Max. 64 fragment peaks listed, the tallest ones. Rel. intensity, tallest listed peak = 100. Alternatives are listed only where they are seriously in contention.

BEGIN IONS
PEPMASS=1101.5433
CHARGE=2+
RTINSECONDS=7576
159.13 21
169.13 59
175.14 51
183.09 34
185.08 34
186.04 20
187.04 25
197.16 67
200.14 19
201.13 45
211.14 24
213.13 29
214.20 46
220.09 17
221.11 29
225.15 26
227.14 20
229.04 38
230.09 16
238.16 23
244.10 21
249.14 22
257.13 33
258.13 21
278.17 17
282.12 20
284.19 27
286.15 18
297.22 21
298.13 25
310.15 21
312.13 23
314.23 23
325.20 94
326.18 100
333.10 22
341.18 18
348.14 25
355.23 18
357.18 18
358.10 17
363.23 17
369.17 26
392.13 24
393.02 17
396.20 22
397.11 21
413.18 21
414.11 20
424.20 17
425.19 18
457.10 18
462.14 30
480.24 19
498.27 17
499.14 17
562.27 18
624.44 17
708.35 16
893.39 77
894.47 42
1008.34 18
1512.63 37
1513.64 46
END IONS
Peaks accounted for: 175.14 = y(1) +R, 462.14 = y(3) +TW, 708.35 = y(5) +FV, 893.39 = y(7) +GQ, 1008.34 = y(8) +D, 1512.63 = y(12), 229.04 = b(2) +[Acetyl]-SV, 326.18 = b(3) +P, 425.19 = b(4) +V, 211.14 = b(2)-H2O, 201.13 = a(2), 298.13 = a(3), 159.13 = imm W, 894.47 = y(7) 13C
Peptide: [Acetyl]-SVPVQHPMYIDGQFVTWR
How sure: almost certain, 99%
Competing matches: none close
Mods: acetylation on the N-terminus; Molecular formula: C102H148N26O27S; Precursor mass error: -0.3 ppm; Explained intensity: 30%; Cleavages seen: 9 of 17; Source protein: Lactaldehyde dehydrogenase (aldA, P25553); Location: 2-19; Protein's organism: Escherichia coli

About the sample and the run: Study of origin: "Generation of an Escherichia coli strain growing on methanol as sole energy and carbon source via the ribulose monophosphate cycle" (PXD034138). This one is from Escherichia coli. Conditions of this sample: material: cells. Digestion: trypsin. Instrument | Orbitrap Fusion Lumos. Fragment m/z values are accurate only to about 0.5.